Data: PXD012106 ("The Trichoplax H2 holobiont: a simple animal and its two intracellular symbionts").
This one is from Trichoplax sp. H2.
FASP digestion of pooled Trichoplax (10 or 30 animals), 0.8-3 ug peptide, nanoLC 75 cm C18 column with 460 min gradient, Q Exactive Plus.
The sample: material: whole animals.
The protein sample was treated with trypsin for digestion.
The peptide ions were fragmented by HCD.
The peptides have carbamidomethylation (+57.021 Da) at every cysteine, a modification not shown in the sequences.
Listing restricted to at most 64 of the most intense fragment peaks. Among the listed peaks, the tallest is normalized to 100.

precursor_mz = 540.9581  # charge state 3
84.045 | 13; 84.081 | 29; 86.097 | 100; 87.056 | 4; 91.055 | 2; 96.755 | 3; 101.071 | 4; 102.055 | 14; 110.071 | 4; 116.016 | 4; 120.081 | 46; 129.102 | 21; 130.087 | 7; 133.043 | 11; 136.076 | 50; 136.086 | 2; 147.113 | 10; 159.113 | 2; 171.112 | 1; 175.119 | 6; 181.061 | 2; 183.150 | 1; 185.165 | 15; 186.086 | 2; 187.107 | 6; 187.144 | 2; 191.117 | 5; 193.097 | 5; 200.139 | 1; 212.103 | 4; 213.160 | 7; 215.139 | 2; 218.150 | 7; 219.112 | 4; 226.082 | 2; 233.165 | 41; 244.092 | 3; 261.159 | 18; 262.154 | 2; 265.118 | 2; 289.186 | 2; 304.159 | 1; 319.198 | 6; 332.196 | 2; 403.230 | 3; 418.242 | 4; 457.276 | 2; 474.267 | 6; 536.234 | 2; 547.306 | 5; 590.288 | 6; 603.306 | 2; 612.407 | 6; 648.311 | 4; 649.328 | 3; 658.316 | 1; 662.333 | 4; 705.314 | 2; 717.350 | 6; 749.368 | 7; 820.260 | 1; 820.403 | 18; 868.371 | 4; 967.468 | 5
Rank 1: KIVITGYENEANAAK [99%]
Modifications: none | Chemical formula: C71H117N19O24 | Precursor error: +0.4 ppm | Matched intensity: 50% | Bond coverage: 8 of 14 | Protein: K Homology domain-containing protein (TRIADDRAFT_26766, B3S083) | Neutral mass: 1619.852 Da | Order not shown by the fragments: K1-G6, Y7-E8
Annotation: immonium E-H2O = 84.05 | immonium K-NH3 = 84.08 | immonium L/I = 86.10 | immonium N = 87.06 | immonium E = 102.06 | y1-H2O = 129.10 | y1-NH3 = 130.09 | immonium Y = 136.08 | y1 = 147.11 | y2-H2O = 200.14 | y2 = 218.15 | y3 = 289.19 | y4 = 403.23 | y5 = 474.27 | y6 = 603.31 | b6 = 612.41 | y7 = 717.35